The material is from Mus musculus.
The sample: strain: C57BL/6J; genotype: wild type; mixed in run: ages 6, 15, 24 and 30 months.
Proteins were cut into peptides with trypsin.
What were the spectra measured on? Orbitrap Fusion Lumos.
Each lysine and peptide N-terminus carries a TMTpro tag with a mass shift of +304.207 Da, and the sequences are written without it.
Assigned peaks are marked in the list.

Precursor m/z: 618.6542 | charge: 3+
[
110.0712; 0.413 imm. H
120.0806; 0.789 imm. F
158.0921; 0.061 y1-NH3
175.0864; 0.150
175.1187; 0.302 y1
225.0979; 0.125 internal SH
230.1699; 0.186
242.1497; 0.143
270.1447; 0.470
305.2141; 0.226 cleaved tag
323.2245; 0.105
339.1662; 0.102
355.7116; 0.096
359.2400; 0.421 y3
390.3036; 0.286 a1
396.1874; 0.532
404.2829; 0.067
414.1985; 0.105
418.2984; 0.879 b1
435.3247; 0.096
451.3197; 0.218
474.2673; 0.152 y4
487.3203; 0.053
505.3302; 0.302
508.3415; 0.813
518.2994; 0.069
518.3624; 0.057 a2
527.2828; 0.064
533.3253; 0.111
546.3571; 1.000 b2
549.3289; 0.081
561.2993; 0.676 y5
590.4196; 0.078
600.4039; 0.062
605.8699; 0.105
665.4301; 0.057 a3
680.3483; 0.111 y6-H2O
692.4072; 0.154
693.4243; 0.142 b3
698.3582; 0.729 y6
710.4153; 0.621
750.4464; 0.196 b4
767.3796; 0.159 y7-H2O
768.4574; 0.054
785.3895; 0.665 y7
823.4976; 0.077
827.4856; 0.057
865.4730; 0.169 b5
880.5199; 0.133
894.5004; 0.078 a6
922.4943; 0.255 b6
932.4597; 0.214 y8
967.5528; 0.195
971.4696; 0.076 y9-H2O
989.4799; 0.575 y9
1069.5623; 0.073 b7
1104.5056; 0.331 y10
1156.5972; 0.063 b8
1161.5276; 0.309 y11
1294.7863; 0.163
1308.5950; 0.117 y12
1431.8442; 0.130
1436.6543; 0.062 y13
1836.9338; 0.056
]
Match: IQFGN[Deamidated]GFSHSDALR (99%)
Modifications: deamidation on N5; Formula: C76[13C]7H125N21[15N]2O25; Monoisotopic mass: 1852.9393 Da; Share of listed intensity explained: 63%; Bond coverage: 12 of 13; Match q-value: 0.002; Organism: Mus musculus; Precursor neutral mass: 1852.941 Da; Stretches of unproven order: A12-L13